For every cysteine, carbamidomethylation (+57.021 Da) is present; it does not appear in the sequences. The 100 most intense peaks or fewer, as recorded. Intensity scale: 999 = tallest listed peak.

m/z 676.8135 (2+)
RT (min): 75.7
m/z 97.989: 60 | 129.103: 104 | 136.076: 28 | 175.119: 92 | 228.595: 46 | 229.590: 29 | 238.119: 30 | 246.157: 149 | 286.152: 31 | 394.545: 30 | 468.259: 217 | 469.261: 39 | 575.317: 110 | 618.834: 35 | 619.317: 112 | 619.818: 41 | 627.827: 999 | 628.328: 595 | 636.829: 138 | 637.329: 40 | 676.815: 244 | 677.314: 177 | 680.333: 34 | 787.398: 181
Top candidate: RELS[Phospho]PDSLEAR
Confidence: 0.99
Modified residues: phosphorylation on S4 | Calculated mass: 1351.6133 Da | Intensity explained: 81% | Bonds covered: 5 of 10 | Protein match: Rab5 GDP/GTP exchange factor (rabx-5, A0A486WY48) | Protein positions: 116-126 | Neutral mass: 1351.612 Da
Peak identities:
| m/z | ion |
|---|---|
| 175.119 | y1 |
| 246.157 | y2 |
| 286.152 | b2 |
| 468.259 | b4-H3PO4 |
| 469.261 | b4-H3PO4 isotope |
| 575.317 | y5 |
| 627.827 | p-H3PO4(2+) |
| 628.328 | p-H3PO4(2+) isotope |
| 676.815 | p(2+) |
| 677.314 | p(2+) isotope |
| 680.333 | b6-H3PO4 |
| 787.398 | y7 |

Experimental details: The specimen is from Caenorhabditis elegans. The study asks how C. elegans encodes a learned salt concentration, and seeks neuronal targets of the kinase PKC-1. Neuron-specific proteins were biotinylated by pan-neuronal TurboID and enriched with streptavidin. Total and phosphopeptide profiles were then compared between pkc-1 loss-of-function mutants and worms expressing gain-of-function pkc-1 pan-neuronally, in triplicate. Sample details: material: whole animals, neuronal proteins labelled by TurboID; genotype: pan-neuronal pkc-1(A160E) gain of function; pan-neuronal TurboID; time: young adult; extract: streptavidin-enriched proteins, phosphopeptides. Digested with trypsin. Acquisition details: instrument Q Exactive HF, fragmentation HCD.